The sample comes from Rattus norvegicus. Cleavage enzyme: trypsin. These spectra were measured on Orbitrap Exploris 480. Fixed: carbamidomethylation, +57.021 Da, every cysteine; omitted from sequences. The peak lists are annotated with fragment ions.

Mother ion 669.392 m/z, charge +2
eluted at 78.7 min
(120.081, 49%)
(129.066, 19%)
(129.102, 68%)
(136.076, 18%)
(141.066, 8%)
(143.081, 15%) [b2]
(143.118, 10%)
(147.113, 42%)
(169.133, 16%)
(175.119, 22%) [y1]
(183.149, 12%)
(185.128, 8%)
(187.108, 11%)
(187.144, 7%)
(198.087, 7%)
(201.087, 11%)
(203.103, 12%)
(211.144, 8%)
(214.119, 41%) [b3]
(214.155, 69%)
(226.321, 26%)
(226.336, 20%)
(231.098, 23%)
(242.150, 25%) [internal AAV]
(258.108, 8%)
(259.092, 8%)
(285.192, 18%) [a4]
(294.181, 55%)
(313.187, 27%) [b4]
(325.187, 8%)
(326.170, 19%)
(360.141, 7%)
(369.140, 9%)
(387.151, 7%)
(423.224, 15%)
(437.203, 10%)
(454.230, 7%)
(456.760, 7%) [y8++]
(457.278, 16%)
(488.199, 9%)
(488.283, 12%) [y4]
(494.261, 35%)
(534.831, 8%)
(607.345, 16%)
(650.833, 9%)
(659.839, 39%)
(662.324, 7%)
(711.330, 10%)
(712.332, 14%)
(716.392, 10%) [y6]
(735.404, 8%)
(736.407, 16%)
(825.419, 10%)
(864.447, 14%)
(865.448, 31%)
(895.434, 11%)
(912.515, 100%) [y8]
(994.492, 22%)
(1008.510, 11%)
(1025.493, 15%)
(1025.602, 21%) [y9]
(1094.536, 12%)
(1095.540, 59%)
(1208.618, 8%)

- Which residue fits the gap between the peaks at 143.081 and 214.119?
  Gap: 71.038 | Match: alanine (A) | Residue mass: 71.037

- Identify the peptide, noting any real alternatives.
  #1 AAAVLPVLDLAQ[Deamidated]R (prob. 95%)